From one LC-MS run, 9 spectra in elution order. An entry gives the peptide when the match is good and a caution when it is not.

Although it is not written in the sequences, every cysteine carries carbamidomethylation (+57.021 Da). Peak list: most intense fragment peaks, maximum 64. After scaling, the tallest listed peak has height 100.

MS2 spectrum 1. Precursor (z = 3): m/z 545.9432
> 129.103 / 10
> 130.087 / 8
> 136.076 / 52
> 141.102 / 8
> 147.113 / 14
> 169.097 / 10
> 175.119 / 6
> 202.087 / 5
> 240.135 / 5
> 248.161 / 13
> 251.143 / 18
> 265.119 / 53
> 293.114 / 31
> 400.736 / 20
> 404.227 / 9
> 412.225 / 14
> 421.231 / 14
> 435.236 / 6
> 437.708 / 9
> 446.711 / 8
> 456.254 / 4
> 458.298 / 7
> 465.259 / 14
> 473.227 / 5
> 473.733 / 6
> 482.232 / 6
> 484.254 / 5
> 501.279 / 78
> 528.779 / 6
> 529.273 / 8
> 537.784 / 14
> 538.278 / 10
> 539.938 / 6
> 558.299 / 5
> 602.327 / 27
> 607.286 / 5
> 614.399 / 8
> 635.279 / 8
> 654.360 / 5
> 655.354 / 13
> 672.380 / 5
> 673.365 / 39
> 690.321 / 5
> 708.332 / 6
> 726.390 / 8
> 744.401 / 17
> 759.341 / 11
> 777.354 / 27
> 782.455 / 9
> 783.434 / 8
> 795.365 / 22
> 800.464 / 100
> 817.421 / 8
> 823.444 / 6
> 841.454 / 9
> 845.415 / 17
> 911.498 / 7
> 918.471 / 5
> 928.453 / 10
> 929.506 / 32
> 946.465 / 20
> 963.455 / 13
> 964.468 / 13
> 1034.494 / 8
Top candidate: SPLHGDTSPAATPTQR
P(correct): 0.99
Backbone bonds with an ion: 10 of 15
Explained peaks:
y(4)	501.28
y(6)	673.37
y(5)	602.33
b(8)-H2O	777.35
b(8)	795.37
y(4) 2+	251.14
y(7)	744.40
y(8) 2+	421.23
y(8)-H2O 2+	412.23
b(10)	963.46
y(6)-H2O	655.35
PA internal	169.10
b(9)-H2O 2+	437.71
y(3)	404.23
y(8)	841.45
b(9) 2+	446.71
y(7)-H2O	726.39
PA-CO internal	141.10
b(11)	1034.49
y(1)	175.12
b(7)	708.33
b(10) 2+	482.23
prec-H2O 3+	539.94
y(8)-H2O	823.44
b(4)	435.24
b(10)-H2O 2+ isotope	473.73
b(6)	607.29
PAA internal	240.14
y(4)-NH3	484.25
b(10)-H2O 2+	473.23
b(7)-H2O	690.32

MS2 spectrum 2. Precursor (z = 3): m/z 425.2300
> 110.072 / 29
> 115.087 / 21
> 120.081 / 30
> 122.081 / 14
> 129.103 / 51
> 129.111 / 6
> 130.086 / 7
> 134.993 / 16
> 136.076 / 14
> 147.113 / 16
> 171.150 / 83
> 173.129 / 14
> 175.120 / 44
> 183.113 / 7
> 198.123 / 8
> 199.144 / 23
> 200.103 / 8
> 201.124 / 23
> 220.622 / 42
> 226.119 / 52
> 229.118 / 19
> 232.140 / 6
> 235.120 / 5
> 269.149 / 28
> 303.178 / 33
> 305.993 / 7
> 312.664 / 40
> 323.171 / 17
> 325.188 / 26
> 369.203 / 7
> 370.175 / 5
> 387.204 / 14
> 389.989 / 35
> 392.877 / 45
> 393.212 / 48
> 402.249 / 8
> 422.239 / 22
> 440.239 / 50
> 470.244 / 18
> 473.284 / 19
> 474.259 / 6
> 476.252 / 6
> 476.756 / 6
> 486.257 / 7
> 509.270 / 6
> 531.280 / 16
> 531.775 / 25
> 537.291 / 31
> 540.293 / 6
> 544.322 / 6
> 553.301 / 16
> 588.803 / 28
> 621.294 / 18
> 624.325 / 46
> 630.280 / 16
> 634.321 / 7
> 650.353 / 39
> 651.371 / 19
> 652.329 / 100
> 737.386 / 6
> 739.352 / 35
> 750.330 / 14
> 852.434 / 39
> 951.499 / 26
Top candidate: PPQVLDSPHQR
P(correct): 0.99
Backbone bonds with an ion: 10 of 10
Explained peaks:
PQ internal	226.12
y(3)	440.24
y(10) 3+ isotope	393.21
y(5)	624.33
y(10) 3+	392.88
y(1)	175.12
y(3) 2+	220.62
y(5) 2+	312.66
y(7)	852.43
b(6)	650.35
y(6)	739.35
y(2)	303.18
y(4)	537.29
Imm-H	110.07
y(10) 2+	588.80
y(4) 2+	269.15
PQV internal	325.19
y(8)	951.50
y(9)-NH3 2+	531.78
LD-CO internal	201.12
b(4)	422.24
LD internal	229.12
b(3)	323.17
y(9)-H2O 2+	531.28
PQVLD internal	553.30
PQ-CO internal	198.12
b(9) 2+	486.26
y(8) 2+ isotope	476.76
y(9) 2+	540.29
b(7)	737.39
y(8) 2+	476.25
y(6) 2+	370.18
PH internal	235.12

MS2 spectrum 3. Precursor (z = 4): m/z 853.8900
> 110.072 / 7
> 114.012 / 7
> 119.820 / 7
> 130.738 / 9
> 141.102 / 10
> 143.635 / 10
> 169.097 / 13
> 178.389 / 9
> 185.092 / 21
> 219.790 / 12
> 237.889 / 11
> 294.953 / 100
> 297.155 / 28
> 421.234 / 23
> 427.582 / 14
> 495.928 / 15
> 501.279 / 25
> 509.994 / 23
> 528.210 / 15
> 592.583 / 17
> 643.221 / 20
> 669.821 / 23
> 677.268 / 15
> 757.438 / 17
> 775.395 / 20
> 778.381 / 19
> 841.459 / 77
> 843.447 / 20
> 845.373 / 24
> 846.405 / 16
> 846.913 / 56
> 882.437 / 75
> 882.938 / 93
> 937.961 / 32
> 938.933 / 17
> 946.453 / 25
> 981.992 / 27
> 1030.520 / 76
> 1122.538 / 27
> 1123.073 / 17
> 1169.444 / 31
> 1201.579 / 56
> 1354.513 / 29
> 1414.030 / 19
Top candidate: DPDDEAGSHSASPSPAQAGSPLHGDTSPAATPTQR
P(correct): 0.90
Backbone bonds with an ion: 11 of 34
Explained peaks:
y(18) 2+ isotope	882.94
y(8)	841.46
y(21) 2+	1030.52
y(18) 2+	882.44
y(17) 2+	846.91
y(12)	1201.58
y(19)-NH3 2+	937.96
b(12)	1169.44
PAQ internal	297.16
y(23) 2+	1122.54
y(20) 2+	981.99
y(19) 2+	946.45
y(4)	501.28
y(13) 2+	669.82
y(8) 2+	421.23
a(2)	185.09
b(6)	643.22
b(14) 2+	677.27
PA internal	169.10
PA-CO internal	141.10
Imm-H	110.07

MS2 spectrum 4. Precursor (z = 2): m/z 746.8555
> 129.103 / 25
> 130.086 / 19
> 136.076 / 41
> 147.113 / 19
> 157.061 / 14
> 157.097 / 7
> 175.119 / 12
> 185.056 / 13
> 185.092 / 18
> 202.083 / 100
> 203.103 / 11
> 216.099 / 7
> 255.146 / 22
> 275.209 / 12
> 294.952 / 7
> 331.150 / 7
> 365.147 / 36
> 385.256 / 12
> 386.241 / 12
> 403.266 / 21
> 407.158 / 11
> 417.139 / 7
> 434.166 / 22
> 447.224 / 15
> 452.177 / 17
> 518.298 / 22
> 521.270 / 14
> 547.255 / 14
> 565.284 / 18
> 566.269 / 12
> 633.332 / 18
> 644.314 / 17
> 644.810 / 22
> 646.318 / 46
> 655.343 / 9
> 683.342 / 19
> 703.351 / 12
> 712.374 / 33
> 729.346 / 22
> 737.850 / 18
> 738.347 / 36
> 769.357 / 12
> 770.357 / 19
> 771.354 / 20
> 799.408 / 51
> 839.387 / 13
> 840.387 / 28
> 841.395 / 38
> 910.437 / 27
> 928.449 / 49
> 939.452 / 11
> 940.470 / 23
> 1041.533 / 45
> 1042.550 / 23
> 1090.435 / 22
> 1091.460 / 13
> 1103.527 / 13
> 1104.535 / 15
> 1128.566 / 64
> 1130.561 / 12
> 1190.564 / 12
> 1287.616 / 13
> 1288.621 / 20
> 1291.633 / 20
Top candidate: SNYSLESGHDQKK
P(correct): 0.99
Backbone bonds with an ion: 10 of 12
Explained peaks:
b(2)	202.08
y(10)	1128.57
y(7)	799.41
y(8)	928.45
y(11) 2+	646.32
y(9)	1041.53
Imm-Y	136.08
b(3)	365.15
prec-NH3 2+	738.35
y(6)	712.37
y(8)-H2O	910.44
y(1)-H2O	129.10
y(4)	518.30
b(10)	1090.44
b(4)-H2O	434.17
y(3)	403.27
y(11)	1291.63
y(1)	147.11
y(1)-NH3	130.09
prec-H2O 2+	737.85
b(4)	452.18
b(5)-H2O	547.26
y(9) 2+	521.27
b(2)-NH3	185.06
y(3)-NH3	386.24
y(3)-H2O	385.26
y(2)	275.21

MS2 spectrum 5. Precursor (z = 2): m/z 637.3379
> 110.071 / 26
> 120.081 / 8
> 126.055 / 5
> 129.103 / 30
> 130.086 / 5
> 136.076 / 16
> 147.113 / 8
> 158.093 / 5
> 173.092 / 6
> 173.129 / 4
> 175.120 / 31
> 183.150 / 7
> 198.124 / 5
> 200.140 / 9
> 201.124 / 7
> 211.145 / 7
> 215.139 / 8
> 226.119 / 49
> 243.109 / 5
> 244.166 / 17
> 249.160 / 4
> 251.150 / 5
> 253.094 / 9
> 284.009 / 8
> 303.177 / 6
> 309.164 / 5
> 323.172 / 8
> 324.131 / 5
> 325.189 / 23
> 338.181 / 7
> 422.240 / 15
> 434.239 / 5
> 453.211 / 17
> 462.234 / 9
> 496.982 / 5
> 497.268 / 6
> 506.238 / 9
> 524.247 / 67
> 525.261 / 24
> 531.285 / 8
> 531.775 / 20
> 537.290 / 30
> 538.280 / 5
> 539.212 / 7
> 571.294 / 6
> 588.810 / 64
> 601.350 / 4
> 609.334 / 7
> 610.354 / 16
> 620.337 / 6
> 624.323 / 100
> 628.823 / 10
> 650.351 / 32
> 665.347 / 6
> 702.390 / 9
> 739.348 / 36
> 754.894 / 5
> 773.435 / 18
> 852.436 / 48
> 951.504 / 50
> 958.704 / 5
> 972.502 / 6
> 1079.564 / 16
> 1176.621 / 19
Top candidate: PPQVLDSPHQR
P(correct): 0.99
Backbone bonds with an ion: 9 of 10
Explained peaks:
y(5)	624.32
y(10) 2+	588.81
y(8)	951.50
PQ internal	226.12
y(7)	852.44
y(6)	739.35
b(6)	650.35
y(1)	175.12
y(4)	537.29
Imm-H	110.07
PQV internal	325.19
y(9)-NH3 2+	531.78
y(10)	1176.62
y(9)	1079.56
b(4)	422.24
prec-NH3 2+	628.82
b(3)	323.17
y(2)	303.18
PQ-CO internal	198.12
y(1)-NH3	158.09

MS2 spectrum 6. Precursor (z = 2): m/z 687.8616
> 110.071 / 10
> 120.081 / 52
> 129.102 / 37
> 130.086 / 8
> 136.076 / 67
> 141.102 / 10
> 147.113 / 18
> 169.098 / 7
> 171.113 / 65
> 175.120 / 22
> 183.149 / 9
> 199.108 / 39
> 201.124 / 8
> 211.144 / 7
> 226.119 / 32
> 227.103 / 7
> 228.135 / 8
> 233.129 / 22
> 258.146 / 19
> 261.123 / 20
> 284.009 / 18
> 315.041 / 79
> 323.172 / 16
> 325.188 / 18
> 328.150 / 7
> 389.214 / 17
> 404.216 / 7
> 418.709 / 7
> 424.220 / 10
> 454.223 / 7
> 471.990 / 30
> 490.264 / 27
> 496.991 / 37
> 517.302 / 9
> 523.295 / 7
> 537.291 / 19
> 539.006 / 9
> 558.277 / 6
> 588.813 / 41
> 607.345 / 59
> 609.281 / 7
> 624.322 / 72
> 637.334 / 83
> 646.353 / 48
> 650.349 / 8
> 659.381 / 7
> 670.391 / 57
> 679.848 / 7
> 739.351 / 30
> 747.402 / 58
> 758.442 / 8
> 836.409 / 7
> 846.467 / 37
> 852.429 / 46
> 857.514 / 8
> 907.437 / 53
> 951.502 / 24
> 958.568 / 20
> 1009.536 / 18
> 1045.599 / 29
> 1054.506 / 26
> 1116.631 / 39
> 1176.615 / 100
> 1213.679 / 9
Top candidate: TPPQVLDSPHQR
P(correct): 0.99
Backbone bonds with an ion: 8 of 11
Explained peaks:
y(10)	1176.62
y(11) 2+	637.33
y(5)	624.32
a(2)	171.11
y(7)	852.43
y(10) 2+	588.81
b(2)	199.11
y(6)	739.35
y(8)	951.50
y(1)	175.12
y(4)	537.29
PQV internal	325.19
PPQ internal	323.17
Imm-H	110.07
b(4)	424.22
PPQVLD internal	650.35

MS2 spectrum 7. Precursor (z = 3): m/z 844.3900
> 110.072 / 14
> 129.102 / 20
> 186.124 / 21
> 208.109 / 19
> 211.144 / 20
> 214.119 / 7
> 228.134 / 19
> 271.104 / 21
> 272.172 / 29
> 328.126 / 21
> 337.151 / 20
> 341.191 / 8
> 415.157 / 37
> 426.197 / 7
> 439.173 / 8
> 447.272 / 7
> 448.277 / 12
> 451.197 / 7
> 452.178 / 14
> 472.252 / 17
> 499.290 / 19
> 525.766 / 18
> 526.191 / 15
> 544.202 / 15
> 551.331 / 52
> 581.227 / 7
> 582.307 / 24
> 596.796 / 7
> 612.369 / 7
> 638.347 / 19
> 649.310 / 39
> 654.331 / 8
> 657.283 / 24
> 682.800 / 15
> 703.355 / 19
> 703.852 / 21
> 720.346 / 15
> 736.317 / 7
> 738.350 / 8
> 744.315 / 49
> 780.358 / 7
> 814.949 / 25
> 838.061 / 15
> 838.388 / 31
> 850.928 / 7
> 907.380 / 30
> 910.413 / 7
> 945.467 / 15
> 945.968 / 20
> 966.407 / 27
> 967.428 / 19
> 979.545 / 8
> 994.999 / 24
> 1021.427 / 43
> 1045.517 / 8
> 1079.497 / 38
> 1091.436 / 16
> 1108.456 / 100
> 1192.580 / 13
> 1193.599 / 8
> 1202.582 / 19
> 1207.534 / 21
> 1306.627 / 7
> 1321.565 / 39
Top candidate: Q(+0.98)PQDEKAEGLINVSNYSLESGHD
P(correct): 0.60
Other possibilities: QPQ(+0.98)DEKAEGLINVSNYSLESGHD [0.20]; QPQDEKAEGLINVSNYSLESGHD picked at isotope +1 [0.15]
Explained peaks for the leading candidate:
y(10)	1108.46
y(7)	744.32
y(9)	1021.43
y(12)	1321.57
b(10)-H2O	1079.50
y(4)	415.16
prec-H2O 3+	838.39
y(8)	907.38
b(9)-H2O	966.41
y(6)	657.28
b(13)-NH3 2+	703.85
y(2)	271.10
NV-CO internal	186.12
y(3)	328.13
y(11)	1207.53
b(3)-H2O	337.15
b(13)-H2O 2+	703.36
IN internal	228.13
y(10)-NH3	1091.44
y(5)	544.20
y(5)-H2O	526.19
Imm-H	110.07
b(4)-H2O	452.18
b(11)-H2O	1192.58
b(11)-H2O 2+	596.80
b(5)-H2O	581.23
b(12)-H2O	1306.63
b(7)-H2O	780.36
NV internal	214.12

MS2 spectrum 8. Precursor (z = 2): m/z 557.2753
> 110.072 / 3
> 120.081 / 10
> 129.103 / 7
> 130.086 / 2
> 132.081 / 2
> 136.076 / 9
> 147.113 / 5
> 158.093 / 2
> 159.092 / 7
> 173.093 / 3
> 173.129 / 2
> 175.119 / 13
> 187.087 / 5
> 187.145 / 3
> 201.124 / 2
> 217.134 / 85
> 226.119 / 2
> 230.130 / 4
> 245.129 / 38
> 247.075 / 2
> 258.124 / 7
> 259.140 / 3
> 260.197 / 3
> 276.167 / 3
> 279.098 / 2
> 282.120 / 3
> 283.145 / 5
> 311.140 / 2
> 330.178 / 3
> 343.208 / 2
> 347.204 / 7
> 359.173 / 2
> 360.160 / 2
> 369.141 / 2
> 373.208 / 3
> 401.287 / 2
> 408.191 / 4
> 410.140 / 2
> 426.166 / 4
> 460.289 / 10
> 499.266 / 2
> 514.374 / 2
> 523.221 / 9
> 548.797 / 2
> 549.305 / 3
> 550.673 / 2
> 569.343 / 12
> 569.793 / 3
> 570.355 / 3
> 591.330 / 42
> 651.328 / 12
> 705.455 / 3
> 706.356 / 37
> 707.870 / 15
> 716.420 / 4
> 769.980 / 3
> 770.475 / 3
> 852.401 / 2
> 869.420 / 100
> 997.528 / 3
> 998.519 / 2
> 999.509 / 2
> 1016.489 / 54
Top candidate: PFYDMLATR
P(correct): 0.99
Backbone bonds with an ion: 8 of 8
Explained peaks:
y(7)	869.42
a(2)	217.13
y(8)	1016.49
y(5)	591.33
b(2)	245.13
y(6)	706.36
y(1)	175.12
Imm-F	120.08
y(4)	460.29
Imm-Y	136.08
b(4)	523.22
y(3)	347.20
FY-CO internal	283.15
b(3)	408.19
FYD internal	426.17
y(2)	276.17
y(3)-NH3	330.18
AT internal	173.09
y(2)-NH3	259.14
YD internal	279.10
y(1)-NH3	158.09
YDM internal	410.14
FY internal	311.14
DML internal	360.16
y(7)-NH3	852.40
DM internal	247.08

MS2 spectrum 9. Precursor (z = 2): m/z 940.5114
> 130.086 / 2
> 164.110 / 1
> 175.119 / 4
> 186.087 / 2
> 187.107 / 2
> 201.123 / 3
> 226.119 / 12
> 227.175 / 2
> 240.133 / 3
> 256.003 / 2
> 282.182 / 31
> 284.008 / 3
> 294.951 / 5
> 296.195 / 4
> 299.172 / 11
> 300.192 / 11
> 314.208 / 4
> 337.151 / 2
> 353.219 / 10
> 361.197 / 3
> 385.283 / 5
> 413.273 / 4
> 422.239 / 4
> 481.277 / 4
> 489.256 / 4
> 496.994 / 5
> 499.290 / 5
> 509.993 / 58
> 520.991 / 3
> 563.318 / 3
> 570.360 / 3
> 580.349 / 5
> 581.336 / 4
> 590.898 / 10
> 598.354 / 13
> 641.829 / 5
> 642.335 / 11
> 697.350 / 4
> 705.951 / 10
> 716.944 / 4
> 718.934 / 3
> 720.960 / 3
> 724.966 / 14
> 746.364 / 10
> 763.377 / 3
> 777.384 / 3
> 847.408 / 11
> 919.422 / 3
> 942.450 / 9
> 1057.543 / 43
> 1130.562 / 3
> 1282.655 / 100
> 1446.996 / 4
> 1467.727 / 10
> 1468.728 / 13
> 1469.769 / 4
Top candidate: VSLLGQPQPLTQEQWR
P(correct): 0.99
Backbone bonds with an ion: 10 of 15
Explained peaks:
y(10)	1282.66
y(8)	1057.54
b(3)-H2O	282.18
y(12) isotope	1468.73
b(6)	598.35
QP internal	226.12
LGQ internal	299.17
y(6)	847.41
b(3)	300.19
y(5)	746.36
y(12)	1467.73
a(4)	385.28
b(6)-H2O	580.35
y(10) 2+	641.83
b(6)-NH3	581.34
y(1)	175.12
b(4)	413.27
y(11)-NH3 2+	697.35
SLL-H2O internal	296.20
SLL internal	314.21
y(3)	489.26
a(6)	570.36
SL internal	201.12
y(2)	361.20
LL internal	227.18
GQ internal	186.09
b(2)	187.11

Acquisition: The sample comes from Homo sapiens. The spectra were recorded with HCD fragmentation.